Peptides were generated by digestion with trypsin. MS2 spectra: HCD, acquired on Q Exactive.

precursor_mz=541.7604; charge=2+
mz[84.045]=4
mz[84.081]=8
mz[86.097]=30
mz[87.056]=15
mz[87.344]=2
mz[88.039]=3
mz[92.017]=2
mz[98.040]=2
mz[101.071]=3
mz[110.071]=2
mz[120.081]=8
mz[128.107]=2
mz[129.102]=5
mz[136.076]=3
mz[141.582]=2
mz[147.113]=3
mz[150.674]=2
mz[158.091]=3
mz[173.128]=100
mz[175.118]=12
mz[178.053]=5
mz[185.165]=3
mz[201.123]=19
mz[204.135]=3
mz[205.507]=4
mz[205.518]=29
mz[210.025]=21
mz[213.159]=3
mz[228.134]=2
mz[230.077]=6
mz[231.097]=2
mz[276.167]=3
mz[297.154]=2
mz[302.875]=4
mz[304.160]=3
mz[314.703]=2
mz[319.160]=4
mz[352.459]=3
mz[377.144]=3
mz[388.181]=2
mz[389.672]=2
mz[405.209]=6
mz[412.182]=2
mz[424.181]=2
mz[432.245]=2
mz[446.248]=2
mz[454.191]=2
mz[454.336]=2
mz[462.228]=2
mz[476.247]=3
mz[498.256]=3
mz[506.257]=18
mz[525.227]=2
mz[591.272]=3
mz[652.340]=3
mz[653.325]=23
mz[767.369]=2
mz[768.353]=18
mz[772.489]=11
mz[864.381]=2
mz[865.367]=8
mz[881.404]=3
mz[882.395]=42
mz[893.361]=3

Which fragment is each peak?
y1 +R (175.118), y2 +Q[Deamidated] (304.160), y3 +T (405.209), y4 +T (506.257), y5 +F (653.325), y6 +D (768.353), y7 +N (882.395), b2 +SL (201.123), y1-NH3 (158.091), y3-NH3 (388.181), y7-H2O (864.381), y7-NH3 (865.367), b3-H2O (297.154), b4-H2O (412.182), a2 (173.128), internal LN (228.134), internal ND (230.077), internal TQ[Deamidated] (231.097), internal NDF (377.144), imm L/I (86.097), imm N (87.056), imm D (88.039), imm F (120.081)

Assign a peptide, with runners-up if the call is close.
SLNDFTTQ[Deamidated]R [99%]

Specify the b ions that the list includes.
b2.

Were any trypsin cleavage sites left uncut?
The peptide contains none.

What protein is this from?
Myosin-6 (Myh6, Q02566), residues 1271 to 1279.

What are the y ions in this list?
y1, y2, y3, y4, y5, y6 and y7.